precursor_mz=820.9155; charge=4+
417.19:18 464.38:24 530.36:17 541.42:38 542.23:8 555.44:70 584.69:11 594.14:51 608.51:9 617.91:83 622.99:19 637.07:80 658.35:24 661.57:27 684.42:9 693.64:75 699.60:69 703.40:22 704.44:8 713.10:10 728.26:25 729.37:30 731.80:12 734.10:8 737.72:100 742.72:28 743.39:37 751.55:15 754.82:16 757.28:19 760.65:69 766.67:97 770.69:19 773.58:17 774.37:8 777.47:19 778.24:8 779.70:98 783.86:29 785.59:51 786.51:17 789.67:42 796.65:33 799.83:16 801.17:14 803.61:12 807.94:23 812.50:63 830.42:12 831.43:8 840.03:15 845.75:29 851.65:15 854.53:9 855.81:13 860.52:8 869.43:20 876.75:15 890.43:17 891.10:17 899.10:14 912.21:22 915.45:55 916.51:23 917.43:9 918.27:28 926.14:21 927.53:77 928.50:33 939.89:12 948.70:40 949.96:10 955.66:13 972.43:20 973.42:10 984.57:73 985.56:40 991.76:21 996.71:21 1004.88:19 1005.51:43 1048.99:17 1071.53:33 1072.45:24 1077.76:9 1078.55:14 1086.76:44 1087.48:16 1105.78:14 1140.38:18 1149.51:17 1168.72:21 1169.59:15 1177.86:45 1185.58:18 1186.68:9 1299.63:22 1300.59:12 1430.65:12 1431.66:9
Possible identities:
#1 [TMT6plex]-LSWSPDGHYLVSAHAMNNSGPTAQIIER (confident)
Modifications: a TMT 6/10/11-plex tag on the N-terminus | Elemental formula: C141[13C]4H223N40[15N]O44S | Precursor mass error: +0.9 ppm | Matched intensity: 59% | Protein's organism: Homo sapiens | Stretches of unproven order: L1-S4, P5-D6, A13-H14, I26-R28
Peak annotations: 417.19 -> y3 | 464.38 -> y8++ | 530.36 -> y4 | 555.44 -> b8++ | 594.14 -> b14+++ | 617.91 -> b15+++ | 637.07 -> b9++ | 658.35 -> y5 | 693.64 -> b10++ | 699.60 -> b17+++ | 703.40 -> b4 | 704.44 -> b4 M+1 | 729.37 -> y6 | 734.10 -> b11-H2O++ | 737.72 -> b18+++ | 751.55 -> y14++ | 766.67 -> b19+++ | 785.59 -> b20+++ | 789.67 -> y22+++ | 830.42 -> y7 | 831.43 -> y7 M+1 | 855.81 -> y16++ | 899.10 -> y17++ | 915.45 -> b6 | 916.51 -> b6 M+1 | 926.14 -> b15++ | 927.53 -> y8 | 928.50 -> y8 M+1 | 948.70 -> y18++ | 972.43 -> b7 | 973.42 -> b7 M+1 | 984.57 -> y9 | 985.56 -> y9 M+1 | 991.76 -> b16++ | 1005.51 -> y19++ | 1071.53 -> y10 | 1072.45 -> y10 M+1 | 1086.76 -> y20++ | 1105.78 -> b18++ | 1177.86 -> b20++ | 1185.58 -> y11 | 1186.68 -> y11 M+1 | 1299.63 -> y12 | 1300.59 -> y12 M+1 | 1430.65 -> y13 | 1431.66 -> y13 M+1

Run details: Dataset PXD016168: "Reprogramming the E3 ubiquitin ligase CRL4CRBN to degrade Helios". The sample was taken from Homo sapiens. Experimental condition: run type: fraction series; strain: Jurkat; material: cells; health: T-cell acute lymphoblastic leukemia cell line; time: 4 hours; tmt channels: vehicle (DMSO) x3, ALV1 1 µM, ALV2 1 µM; fraction: 2. The digest was prepared with trypsin. Note that the data were acquired on Orbitrap Fusion Lumos with CID fragmentation. Fragment tolerance: 0.5 m/z.